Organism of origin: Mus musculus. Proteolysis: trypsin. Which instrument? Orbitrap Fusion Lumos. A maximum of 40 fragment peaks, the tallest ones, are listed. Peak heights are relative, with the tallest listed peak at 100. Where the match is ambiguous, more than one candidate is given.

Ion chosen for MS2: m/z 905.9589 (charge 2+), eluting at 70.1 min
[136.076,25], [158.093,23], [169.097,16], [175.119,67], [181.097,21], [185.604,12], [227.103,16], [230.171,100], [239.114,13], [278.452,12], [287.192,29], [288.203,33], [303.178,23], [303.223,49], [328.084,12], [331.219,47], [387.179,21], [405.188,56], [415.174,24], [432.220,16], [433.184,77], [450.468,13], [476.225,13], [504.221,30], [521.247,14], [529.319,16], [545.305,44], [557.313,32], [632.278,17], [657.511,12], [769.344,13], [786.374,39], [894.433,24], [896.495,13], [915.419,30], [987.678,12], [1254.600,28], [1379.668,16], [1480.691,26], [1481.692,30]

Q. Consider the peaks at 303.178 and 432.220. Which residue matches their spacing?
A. Gap: 129.042 | Match: glutamate (E) | Residue mass: 129.043

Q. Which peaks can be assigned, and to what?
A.
y1: 175.119
y3: 303.178
y4: 432.220
y8: 786.374
y9: 915.419
y12: 1254.600
y14: 1480.691
b1: 331.219
b3: 557.313
b6: 896.495
y1-NH3: 158.093
y8-NH3: 769.344
a1: 303.223
a3: 529.319
intact tag: 230.171
y14 isotope: 1481.692

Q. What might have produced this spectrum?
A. [TMT6plex]-TPEPLEEGPAEEAGR
Confidence: confident, 99%